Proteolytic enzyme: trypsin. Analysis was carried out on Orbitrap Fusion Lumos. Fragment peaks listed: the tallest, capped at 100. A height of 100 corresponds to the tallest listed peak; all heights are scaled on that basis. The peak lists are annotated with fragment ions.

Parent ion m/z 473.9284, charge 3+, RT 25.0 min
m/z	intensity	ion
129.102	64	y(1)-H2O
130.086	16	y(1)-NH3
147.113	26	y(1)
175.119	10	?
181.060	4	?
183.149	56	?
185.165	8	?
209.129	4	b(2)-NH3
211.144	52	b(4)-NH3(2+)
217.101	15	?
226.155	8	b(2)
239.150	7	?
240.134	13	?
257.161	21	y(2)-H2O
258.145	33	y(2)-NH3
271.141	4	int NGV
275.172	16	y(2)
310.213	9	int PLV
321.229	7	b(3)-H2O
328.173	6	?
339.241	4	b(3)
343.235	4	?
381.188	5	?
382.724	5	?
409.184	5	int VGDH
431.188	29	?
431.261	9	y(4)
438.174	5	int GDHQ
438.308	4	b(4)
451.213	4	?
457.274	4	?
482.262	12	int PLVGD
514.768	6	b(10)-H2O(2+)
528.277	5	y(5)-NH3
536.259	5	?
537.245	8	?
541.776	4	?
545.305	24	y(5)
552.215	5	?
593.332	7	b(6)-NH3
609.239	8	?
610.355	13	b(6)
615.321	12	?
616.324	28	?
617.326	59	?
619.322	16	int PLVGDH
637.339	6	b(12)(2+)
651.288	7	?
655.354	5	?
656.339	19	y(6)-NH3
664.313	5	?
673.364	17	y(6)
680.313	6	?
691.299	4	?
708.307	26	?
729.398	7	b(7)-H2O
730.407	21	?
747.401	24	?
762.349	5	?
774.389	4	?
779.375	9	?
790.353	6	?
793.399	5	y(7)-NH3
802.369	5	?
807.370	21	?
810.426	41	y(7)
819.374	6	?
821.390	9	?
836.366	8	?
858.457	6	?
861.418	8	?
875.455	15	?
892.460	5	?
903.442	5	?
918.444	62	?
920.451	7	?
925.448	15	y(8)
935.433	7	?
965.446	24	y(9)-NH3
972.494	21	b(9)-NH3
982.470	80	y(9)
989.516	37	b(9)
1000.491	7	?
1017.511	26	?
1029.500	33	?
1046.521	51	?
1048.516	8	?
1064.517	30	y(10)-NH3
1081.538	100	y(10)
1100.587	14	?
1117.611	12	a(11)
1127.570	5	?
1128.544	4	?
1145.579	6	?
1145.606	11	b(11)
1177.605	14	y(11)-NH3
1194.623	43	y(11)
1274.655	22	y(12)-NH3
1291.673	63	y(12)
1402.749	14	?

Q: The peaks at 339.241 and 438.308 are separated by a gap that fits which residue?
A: Spacing 99.067 -> valine (V), residue mass 99.068.

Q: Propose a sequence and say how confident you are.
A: KPLVGDHQNGVQK, 99%

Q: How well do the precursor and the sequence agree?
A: Calculated m/z 473.9283 implies an error of +0.3 ppm.